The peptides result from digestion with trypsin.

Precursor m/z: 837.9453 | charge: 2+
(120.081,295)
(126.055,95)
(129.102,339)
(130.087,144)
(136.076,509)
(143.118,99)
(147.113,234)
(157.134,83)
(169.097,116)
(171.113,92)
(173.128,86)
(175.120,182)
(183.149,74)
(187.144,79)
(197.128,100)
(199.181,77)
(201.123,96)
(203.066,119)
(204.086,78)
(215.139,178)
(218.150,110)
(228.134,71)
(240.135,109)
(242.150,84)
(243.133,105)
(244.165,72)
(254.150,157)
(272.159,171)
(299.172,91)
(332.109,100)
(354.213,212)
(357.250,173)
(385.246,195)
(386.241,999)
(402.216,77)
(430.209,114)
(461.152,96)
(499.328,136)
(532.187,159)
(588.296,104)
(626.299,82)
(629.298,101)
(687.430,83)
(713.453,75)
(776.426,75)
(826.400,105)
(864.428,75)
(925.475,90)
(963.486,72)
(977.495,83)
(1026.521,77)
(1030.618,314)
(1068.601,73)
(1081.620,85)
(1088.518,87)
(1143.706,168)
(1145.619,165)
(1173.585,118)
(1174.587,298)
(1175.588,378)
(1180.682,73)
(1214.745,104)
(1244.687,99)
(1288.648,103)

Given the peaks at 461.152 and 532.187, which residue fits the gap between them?
The peaks are 71.035 apart, matching alanine (A) with residue mass 71.037.

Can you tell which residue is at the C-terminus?
Residue: lysine (K).

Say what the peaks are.
147.113 y1, 687.430 y6, 1030.618 y9, 1143.706 y10, 1214.745 y11, 203.066 b2, 332.109 b3, 461.152 b4, 532.187 b5, 129.102 y1-H2O, 130.087 y1-NH3, 357.250 y3-NH3

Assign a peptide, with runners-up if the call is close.
SDEEAIETILEAVKK - near certain, 99%

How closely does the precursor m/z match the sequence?
Error +2.2 ppm vs. calculated m/z 837.9434.

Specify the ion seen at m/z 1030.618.
m/z 1030.618, ion y9, the last 9 residues (ETILEAVKK), charge 1+.

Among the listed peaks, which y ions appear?
y1, y6, y9, y10 and y11.